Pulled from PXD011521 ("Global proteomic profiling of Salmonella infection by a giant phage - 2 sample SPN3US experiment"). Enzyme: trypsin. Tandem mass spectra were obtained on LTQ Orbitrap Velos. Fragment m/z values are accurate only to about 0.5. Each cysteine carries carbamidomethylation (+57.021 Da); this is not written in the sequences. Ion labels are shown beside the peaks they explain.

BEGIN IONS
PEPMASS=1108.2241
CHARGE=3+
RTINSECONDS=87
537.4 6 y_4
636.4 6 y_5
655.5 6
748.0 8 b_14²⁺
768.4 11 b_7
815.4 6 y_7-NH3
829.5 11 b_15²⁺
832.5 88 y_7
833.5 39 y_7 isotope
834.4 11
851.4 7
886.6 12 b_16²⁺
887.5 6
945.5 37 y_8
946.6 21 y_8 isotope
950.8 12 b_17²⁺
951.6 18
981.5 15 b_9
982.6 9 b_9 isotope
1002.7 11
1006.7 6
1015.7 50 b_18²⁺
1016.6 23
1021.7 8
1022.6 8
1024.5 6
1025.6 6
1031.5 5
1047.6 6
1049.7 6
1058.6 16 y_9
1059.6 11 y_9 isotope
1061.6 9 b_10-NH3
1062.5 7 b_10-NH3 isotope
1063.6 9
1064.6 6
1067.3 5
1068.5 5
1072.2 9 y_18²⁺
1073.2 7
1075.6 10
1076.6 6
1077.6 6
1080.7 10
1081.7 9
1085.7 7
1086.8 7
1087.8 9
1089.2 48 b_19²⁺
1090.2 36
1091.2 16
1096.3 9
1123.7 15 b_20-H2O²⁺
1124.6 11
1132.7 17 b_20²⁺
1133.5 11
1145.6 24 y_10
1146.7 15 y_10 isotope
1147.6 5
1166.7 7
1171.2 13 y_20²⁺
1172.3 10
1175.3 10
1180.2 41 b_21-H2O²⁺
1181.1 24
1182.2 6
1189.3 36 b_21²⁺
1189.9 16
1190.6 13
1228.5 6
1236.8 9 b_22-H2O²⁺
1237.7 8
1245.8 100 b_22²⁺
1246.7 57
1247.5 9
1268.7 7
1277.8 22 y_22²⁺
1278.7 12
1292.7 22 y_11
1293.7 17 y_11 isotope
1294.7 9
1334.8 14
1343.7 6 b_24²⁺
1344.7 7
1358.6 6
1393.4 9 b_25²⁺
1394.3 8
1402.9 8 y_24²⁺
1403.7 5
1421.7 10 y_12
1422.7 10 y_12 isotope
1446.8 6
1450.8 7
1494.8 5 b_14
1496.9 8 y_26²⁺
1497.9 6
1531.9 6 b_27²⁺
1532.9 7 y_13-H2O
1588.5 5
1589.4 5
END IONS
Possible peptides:
1) VMVTSHLGRPTEGEYNEEFSLLPVVNYLK as its M+1 isotope (0.40)
2) VMVTSHLGRPTEGEYN[+0.9840]EEFSLLPVVNYLK (0.40)
3) VMVTSHLGRPTEGEYNEEFSLLPVVN[+0.9840]YLK (0.05)